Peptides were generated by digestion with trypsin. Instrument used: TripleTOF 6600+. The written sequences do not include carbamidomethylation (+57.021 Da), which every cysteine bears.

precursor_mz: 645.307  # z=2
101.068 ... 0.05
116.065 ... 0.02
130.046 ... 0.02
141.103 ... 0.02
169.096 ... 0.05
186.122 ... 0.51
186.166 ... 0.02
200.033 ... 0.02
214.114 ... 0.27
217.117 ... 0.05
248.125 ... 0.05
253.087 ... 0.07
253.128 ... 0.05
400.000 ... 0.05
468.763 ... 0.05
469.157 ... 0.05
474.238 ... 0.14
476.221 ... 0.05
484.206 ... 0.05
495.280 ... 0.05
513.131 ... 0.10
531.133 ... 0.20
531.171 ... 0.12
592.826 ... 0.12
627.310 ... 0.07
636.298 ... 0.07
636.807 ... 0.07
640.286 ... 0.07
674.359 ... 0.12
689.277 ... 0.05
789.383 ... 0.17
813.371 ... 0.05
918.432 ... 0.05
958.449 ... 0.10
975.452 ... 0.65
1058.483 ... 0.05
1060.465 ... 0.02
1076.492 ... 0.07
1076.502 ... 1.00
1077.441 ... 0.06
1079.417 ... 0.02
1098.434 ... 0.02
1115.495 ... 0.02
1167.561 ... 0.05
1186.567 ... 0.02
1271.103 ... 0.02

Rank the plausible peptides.
NVTGEDTVNANR
How sure: almost certain

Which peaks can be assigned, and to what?
975.452: y9
186.122: a2
789.383: y7
474.238: y4
674.359: y6
636.298: parent-H2O++
1076.492: y10
484.206: b5-NH3
918.432: y8
1058.483: y10-H2O
1115.495: b11

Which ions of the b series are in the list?
b11.

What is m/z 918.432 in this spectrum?
For m/z 918.432, the assignment is y8: the last 8 residues (EDTVNANR), charge 1+.

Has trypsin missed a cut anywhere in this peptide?
None.

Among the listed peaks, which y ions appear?
y4, y6, y7, y8, y9 and y10.